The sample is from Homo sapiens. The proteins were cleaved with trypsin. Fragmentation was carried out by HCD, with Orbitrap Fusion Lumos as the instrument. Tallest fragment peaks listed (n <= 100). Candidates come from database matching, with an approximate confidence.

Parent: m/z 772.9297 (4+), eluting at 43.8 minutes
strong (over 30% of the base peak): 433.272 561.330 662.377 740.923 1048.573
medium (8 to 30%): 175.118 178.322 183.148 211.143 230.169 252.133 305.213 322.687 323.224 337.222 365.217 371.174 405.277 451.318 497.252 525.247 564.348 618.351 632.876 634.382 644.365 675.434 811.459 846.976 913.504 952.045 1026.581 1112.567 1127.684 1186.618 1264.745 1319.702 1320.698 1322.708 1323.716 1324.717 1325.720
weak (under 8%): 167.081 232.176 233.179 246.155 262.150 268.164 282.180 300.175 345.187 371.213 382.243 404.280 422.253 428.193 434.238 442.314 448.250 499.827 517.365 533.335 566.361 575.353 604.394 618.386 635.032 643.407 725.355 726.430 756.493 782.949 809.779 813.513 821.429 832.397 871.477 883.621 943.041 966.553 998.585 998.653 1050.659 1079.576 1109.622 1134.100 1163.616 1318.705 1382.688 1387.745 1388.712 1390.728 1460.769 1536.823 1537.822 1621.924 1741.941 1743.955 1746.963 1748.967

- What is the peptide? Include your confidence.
  [+304.2071]-QQTPPGLC[+57.0215]PLAGNSVHEDK[+304.2071]K[+304.2071]
P(correct): 0.99

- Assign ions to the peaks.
  internal PL-CO 183.15; internal PL 211.14; internal PPG 252.13; internal PGL 268.16; internal PLA 282.18; tag ion 305.21; internal PPGL 365.22; internal LC[+57.0215]P 371.17; a1 405.28; y5+++ 422.25; internal PGLC[+57.0215] 428.19; b1 433.27; y2++ 442.31; y1 451.32; y3++ 499.83; internal PPGLC[+57.0215] 525.25; a2 533.34; b2 561.33; y4++ 564.35; y5++ 632.88; a3 634.38; y12+++ 635.03; b3-H2O 644.37; b3 662.38; y8++ 782.95; y17+++ 809.78; y9++ 811.46; y10++ 846.98; y2 883.62; b6 913.50; y12-H2O++ 943.04; y12++ 952.05; y3 998.65; b7 1026.58; y4 1127.68; b8 1186.62; y5 1264.75; b19++ 1319.70; y9 1621.92

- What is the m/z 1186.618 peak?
  m/z 1186.618 corresponds to b8, i.e. the first 8 residues (QQTPPGLC), charge 1+.

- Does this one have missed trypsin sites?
  The chain stayed uncut after K19, which makes 1.

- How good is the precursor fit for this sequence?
  Theoretical m/z 772.9312; mass error -1.9 ppm.